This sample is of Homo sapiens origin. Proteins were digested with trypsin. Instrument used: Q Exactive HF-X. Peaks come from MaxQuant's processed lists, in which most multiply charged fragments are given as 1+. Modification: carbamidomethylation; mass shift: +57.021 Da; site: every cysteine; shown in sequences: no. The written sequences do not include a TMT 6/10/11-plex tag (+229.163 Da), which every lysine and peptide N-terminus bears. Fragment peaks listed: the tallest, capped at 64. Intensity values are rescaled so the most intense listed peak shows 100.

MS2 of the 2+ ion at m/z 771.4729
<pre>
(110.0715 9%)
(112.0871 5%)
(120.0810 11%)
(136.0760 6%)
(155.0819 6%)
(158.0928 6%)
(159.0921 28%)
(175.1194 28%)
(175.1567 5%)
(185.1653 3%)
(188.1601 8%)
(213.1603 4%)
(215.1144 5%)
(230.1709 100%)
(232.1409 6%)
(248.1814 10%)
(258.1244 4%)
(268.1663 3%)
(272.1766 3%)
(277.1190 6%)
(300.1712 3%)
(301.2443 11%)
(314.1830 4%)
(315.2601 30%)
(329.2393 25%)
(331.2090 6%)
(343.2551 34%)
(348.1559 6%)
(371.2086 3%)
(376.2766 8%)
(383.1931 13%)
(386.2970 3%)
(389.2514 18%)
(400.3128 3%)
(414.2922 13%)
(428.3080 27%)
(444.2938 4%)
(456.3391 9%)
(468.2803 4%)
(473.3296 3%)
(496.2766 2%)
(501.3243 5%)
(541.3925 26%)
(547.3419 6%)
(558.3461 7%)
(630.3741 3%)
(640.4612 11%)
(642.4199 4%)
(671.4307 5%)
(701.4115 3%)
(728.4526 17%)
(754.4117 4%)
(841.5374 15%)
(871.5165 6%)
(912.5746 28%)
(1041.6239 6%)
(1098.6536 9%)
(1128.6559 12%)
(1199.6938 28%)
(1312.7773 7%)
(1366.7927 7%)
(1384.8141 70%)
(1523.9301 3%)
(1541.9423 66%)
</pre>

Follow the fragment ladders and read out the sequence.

Precursor neutral mass is 1540.931 Da (m/z 771.4729, charge state 2+).

The y series is read from the C-terminus and starts from water plus a proton (19.018):
y1 175.1194: +156.1016 = R
y2 232.1409: +57.0215 = G
y3 331.2090: +99.0681 = V
y4 444.2938: +113.0848 = L/I
y5 630.3741: +186.0803 = W
y6 701.4115: +71.0374 = A
y8 871.5165: +170.1050 = a gap, perhaps A + V, or G + L/I
y10 1041.6239: +170.1074 = a gap, perhaps A + V, or G + L/I
y11 1128.6559: +87.0320 = S
y12 1199.6938: +71.0379 = A
Remaining mass between the last y ion and MH+: 342.24 = L/I with the terminal +229.16

Series: b; read from: N-terminus; start: a proton (1.007):
b1 343.2551: +342.2478 = L/I with the terminal +229.16
b2 414.2922: +71.0371 = A
b3 501.3243: +87.0321 = S
b4 558.3461: +57.0218 = G
b5 671.4307: +113.0846 = L/I
b6 728.4526: +57.0219 = G
b7 841.5374: +113.0848 = L/I
b8 912.5746: +71.0372 = A
b9 1098.6536: +186.0790 = W

Peptide match IASGLGLAWIVGR; calc. mass 1540.929 Da. The ladders do not distinguish L from I.

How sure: 0.99
Assigned peaks: cleaved tag (230.1709), prec (1541.9423), b1 (343.2551), a1 (315.2601), imm. W (159.0921), y1 (175.1194), b8 (912.5746), y12 (1199.6938), b6 (728.4526), b7 (841.5374), b2 (414.2922), y11 (1128.6559), b9 (1098.6536), b4 (558.3461), y2 (232.1409), y10 (1041.6239), y3 (331.2090), y1-NH3 (158.0928), y8 (871.5165), y2-NH3 (215.1144), b5 (671.4307), imm. R-NH3 (112.0871), b3 (501.3243), y3-NH3 (314.1830), y4 (444.2938), y5 (630.3741), y6 (701.4115), a3 (473.3296), int LAW (371.2086), a2 (386.2970)